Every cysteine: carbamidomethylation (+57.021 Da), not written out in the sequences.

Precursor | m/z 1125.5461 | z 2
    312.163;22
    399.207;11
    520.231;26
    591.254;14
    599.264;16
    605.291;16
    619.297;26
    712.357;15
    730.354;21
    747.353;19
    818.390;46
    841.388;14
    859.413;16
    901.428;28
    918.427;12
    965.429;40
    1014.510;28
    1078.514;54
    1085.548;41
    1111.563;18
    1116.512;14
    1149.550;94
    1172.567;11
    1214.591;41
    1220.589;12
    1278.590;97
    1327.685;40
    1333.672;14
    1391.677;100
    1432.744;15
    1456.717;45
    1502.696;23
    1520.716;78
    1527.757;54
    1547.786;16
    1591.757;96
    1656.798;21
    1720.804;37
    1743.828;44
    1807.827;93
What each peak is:
y4	520.231
y5	619.297
b7-18	712.357
b7	730.354
y6	747.353
y7	818.390
b8-18	841.388
b8	859.413
y8-64	901.428
y8	965.429
y9-64	1014.510
y9	1078.514
y10-64	1085.548
y10	1149.550
b11	1172.567
y11-64	1214.591
y11	1278.590
y12-64	1327.685
y12	1391.677
y13-64	1456.717
y13-18	1502.696
y13	1520.716
y14-64	1527.757
y14	1591.757
y15-64	1656.798
y15	1720.804
y16-64	1743.828
y16	1807.827
Best match: LESLSEAELEALM[Oxidation]AQVDEEK, 0.99
Modified residues: oxidation on M13 | Monoisotopic mass: 2249.0621 Da | Cleavages seen: 13 of 19 | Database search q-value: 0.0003 | Observed mass: 2249.078 Da

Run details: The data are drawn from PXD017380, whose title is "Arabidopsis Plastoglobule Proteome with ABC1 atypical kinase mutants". Organism(s): Arabidopsis thaliana. Experimental condition: strain: Col-0; time: 2.5 weeks growth; medium: soil, 16 hour photoperiod. Digest: trypsin. Acquisition was done on Q Exactive.